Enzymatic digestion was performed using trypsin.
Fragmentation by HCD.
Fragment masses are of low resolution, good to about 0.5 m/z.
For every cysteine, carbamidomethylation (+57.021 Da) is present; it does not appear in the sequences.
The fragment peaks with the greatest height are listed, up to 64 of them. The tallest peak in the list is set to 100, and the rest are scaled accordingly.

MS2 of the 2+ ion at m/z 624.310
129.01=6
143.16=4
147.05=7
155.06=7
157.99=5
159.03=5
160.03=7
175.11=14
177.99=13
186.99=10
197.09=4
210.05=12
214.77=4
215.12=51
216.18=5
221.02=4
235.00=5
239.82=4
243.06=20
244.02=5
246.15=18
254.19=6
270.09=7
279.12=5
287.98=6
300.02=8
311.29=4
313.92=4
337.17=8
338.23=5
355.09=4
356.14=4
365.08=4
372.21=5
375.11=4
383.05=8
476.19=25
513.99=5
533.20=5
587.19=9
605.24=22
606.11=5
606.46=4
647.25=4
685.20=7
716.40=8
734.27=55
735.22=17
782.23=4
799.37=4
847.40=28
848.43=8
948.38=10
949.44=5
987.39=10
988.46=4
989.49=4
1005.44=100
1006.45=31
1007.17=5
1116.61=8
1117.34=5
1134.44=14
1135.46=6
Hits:
- LEGTLEETEAR | 99%
Modifications: none
Molecular formula: C51H86N14O22
Monoisotopic mass: 1246.6041 Da
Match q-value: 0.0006
Observed mass: 1246.605 Da
Termini: one end was not made by the enzyme
Stretches of unproven order: none
Peak labels: 157.99 y1-NH3, 175.11 y1, 215.12 a2, 243.06 b2, 246.15 y2, 300.02 b3, 375.11 y3, 383.05 b4-H2O, 476.19 y4, 587.19 y5-H2O, 605.24 y5, 606.11 y5 isotope, 734.27 y6, 735.22 y6 isotope, 847.40 y7, 848.43 y7 isotope, 948.38 y8, 949.44 y8 isotope, 987.39 y9-H2O, 1005.44 y9, 1006.45 y9 isotope, 1134.44 y10, 1135.46 y10 isotope